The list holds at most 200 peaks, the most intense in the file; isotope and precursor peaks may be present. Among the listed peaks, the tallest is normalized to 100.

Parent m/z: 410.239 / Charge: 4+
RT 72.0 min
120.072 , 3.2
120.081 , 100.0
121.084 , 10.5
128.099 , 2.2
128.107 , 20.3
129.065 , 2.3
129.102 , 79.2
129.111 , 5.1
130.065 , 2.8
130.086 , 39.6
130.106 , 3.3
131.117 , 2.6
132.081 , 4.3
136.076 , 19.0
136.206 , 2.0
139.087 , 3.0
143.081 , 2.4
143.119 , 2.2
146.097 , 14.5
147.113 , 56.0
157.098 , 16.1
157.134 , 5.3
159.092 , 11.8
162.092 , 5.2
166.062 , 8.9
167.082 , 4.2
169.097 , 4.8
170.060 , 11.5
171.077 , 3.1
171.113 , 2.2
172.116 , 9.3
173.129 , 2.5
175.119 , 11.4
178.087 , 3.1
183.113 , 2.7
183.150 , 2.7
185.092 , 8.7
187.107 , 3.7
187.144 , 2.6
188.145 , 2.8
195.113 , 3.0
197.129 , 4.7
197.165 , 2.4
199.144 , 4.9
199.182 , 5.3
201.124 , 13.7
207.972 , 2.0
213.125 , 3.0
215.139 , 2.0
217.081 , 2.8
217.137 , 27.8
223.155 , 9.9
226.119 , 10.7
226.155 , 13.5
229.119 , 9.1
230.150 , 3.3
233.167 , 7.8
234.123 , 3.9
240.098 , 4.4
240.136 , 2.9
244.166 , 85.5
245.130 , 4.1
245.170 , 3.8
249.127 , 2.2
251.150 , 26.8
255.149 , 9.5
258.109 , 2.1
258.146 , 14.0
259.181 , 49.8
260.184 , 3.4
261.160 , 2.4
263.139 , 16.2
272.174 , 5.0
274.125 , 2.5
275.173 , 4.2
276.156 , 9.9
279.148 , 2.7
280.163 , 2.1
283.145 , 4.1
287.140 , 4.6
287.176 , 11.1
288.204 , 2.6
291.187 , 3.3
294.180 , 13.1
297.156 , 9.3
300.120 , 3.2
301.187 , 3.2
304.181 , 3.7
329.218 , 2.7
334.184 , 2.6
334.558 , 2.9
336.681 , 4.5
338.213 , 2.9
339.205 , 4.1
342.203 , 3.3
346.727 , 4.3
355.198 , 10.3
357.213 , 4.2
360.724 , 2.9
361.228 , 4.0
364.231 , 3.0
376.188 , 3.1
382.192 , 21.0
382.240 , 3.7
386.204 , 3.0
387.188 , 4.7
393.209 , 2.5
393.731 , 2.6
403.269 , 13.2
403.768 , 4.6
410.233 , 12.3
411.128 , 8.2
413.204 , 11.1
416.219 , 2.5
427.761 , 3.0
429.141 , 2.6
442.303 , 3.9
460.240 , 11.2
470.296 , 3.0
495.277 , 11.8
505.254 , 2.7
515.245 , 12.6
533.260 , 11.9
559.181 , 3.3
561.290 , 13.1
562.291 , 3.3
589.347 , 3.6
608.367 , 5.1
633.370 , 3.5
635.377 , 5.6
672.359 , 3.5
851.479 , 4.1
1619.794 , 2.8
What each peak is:
147.113: y1+ +K
244.166: y2+ +P
187.107: y3++ +E
460.240: y4+ +S
561.290: y5+ +T
245.130: b2+ +MI
382.192: b3+ +H
495.277: b4+ +L
608.367: b5+ +I
851.479: b7+ +KD
633.370: b11++
129.102: y1-H2O+
130.086: y1-NH3+
226.155: y2-H2O+
355.198: y3-H2O+
217.137: a2+
342.203: int. DIL
357.213: int. IKD
470.296: int. LIKD
245.170: y2+ 13C
562.291: y5+ 13C
Ranking:
* MIHLIKDILTSEPK (0.99)
Molecular formula: C74H128N18O21S
Monoisotopic mass: 1636.9222 Da
Intensity explained: 34%
Cleavages seen: 10 of 13
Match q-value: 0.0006
Protein match: Asparagine--tRNA ligase (asnS, Q73P19)
Residues: 1-14
Neutral mass: 1636.927 Da

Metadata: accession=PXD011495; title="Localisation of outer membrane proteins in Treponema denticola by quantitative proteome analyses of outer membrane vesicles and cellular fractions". The origin of the sample is Treponema denticola ATCC 35405. Digestion was done with trypsin. Acquisition details: instrument Q Exactive, fragmentation HCD.